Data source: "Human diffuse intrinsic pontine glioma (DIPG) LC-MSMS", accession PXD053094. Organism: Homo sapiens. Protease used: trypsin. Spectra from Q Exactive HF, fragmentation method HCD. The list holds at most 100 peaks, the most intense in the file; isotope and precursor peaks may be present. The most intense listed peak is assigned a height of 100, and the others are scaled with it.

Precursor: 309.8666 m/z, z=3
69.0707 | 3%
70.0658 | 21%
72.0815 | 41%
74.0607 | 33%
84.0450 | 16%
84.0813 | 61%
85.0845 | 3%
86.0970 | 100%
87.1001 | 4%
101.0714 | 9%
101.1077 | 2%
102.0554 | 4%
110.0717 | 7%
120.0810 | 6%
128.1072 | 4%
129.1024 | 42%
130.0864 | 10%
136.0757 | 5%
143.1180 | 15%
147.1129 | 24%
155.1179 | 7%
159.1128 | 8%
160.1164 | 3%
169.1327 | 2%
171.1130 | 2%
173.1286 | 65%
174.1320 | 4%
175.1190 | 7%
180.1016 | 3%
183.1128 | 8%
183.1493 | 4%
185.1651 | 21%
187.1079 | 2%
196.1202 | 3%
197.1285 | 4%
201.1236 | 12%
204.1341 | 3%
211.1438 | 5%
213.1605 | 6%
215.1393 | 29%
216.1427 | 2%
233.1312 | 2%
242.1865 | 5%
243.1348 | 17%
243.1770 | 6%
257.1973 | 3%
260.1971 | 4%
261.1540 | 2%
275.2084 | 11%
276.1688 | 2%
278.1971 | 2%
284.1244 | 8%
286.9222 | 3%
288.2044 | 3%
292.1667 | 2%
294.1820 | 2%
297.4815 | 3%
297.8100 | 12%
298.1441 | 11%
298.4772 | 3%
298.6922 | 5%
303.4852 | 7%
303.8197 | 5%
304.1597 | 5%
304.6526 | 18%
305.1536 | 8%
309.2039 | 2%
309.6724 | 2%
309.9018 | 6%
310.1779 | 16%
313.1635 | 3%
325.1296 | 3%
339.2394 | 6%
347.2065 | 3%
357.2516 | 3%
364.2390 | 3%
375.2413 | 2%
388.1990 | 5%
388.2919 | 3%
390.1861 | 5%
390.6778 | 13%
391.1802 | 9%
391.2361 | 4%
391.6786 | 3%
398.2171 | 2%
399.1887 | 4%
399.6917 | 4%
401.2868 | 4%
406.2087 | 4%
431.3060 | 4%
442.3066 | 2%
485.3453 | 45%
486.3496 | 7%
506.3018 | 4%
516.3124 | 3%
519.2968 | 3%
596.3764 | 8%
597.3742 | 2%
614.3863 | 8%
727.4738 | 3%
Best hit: TVIEPLKK (0.99)
Calculated mass: 926.5801 Da
Cleavages seen: 6 of 7
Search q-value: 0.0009
Source protein: Bridging integrator 3 (BIN3, Q9NQY0)
Residues: 106-113
Assigned peaks: 86.10 imm(L/I) | 173.13 a2 | 84.08 imm(K-NH3) | 485.35 y4 | 129.10 y1-H2O | 72.08 imm(V) | 74.06 y1(2+) | 215.14 int(IE-CO) | 147.11 y1 | 70.07 imm(P) | 185.17 int(VI-CO) | 243.13 int(IE) | 84.05 imm(E-H2O) | 201.12 b2 | 275.21 y2 | 130.09 y1-NH3 | 596.38 y5-H2O | 614.39 y5 | 183.11 b2-H2O | 486.35 y4+i | 339.24 int(PLK) | 213.16 int(VI) | 243.18 y4(2+) | 298.69 y5-H2O(2+) | 242.19 int(LK) | 211.14 int(PL) | 102.06 imm(E) | 87.10 imm(L/I)+i | 183.15 int(PL-CO) | 174.13 a2+i | 388.29 y3 | 85.08 imm(K-NH3)+i | 364.24 y6(2+) | 727.47 y6 | 257.20 y2-H2O | 216.14 int(IE-CO)+i | 101.11 imm(K) | 597.37 y5-H2O+i